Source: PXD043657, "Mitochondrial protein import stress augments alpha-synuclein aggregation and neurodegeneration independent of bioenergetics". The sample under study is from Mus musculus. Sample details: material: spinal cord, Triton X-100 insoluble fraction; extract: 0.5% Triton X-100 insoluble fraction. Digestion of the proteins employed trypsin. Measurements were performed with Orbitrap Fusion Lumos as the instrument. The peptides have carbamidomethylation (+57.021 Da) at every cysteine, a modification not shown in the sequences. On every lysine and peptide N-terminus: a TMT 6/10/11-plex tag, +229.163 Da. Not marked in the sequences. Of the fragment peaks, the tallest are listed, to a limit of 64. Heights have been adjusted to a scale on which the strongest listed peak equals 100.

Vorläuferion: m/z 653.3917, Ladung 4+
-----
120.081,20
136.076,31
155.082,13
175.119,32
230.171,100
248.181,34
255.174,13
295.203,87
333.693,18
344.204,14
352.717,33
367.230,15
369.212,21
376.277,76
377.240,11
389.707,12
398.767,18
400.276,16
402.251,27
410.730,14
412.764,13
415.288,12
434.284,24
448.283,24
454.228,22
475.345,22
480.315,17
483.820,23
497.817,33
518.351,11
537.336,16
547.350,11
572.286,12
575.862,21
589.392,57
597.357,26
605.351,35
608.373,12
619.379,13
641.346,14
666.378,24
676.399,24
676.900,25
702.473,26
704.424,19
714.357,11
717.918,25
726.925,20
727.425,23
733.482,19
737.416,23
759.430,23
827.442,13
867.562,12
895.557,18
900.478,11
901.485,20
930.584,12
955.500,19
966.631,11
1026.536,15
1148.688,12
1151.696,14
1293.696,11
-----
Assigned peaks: y(1) +R = 175.12; y(3)++ +GK = 295.20; y(4) +N(+0.98) = 704.42; y(4)++ = 352.72; y(5)++ +V = 402.25; y(12)++ = 759.43; b(5)++ = 412.76; b(6) +A = 895.56; b(6)++ = 448.28; b(7)++ +V = 497.82; b(8)++ +V = 547.35; b(9)++ +G = 575.86; b(10)++ +S = 619.38; b(11)++ +N = 676.40; b(12)++ +T = 726.93; y(4)-NH3++ = 344.20; b(3)-NH3 = 597.36; b(12)-H2O++ = 717.92; a(6) = 867.56; intact tag = 230.17; b(11)++ M+1 = 676.90; b(12)++ M+1 = 727.43
Peptide: DRLPLAVVGSNTIIEVN(+0.98)GKR - near certain, 99%
Elemental formula: C109[13C]8H202N30[15N]2O34
Calculated monoisotopic mass: 2609.5270 Da
Mass error: +4.1 ppm
Share of listed intensity explained: 43%
Backbone bonds with an ion: 12 of 19
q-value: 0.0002
Protein: Septin-7 (Septin7, O55131)
Position in protein: 241-260
Protein's organism: Mus musculus
Measured neutral mass: 2609.538 Da